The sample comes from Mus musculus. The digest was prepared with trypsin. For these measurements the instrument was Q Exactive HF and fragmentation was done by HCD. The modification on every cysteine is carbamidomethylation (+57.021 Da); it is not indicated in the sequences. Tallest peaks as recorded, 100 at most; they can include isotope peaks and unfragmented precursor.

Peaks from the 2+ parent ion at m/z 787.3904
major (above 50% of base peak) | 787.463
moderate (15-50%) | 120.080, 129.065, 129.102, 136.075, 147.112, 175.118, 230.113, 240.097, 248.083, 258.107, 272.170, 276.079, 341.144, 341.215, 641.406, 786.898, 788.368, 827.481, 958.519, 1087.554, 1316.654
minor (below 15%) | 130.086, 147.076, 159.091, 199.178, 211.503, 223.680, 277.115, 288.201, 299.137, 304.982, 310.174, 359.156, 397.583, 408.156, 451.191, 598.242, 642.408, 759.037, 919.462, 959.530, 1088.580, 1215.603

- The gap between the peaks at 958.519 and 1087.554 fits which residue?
  The residue mass of glutamate (E) is 129.043, which matches the gap of 129.035.

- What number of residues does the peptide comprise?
  The peptide is 13 residues long.

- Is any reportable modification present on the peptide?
  No, nothing to report.

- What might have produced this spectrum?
  1. EQTQEMWGALKPR, probability 0.99

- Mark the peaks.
  641.406 = y6, 272.170 = y2, 827.481 = y7, 175.118 = y1, 240.097 = b2-H2O, 1087.554 = y9, 1316.654 = y11, 341.144 = b3-H2O, 958.519 = y8, 258.107 = b2, 129.065 = internal-GA, 230.113 = a2, 959.530 = y8 iso1, 1215.603 = y10, 359.156 = b3, 642.408 = y6 iso1, 159.091 = imm. W, 598.242 = b5-H2O

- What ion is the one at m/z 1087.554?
  What appears at m/z 1087.554 is y9, namely the last 9 residues (EMWGALKPR), charge 1+.

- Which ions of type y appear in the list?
  y1, y2, y6, y7, y8, y9, y10 and y11.

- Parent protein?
  Di-N-acetylchitobiase (Ctbs, Q8R242), residues 353 to 365.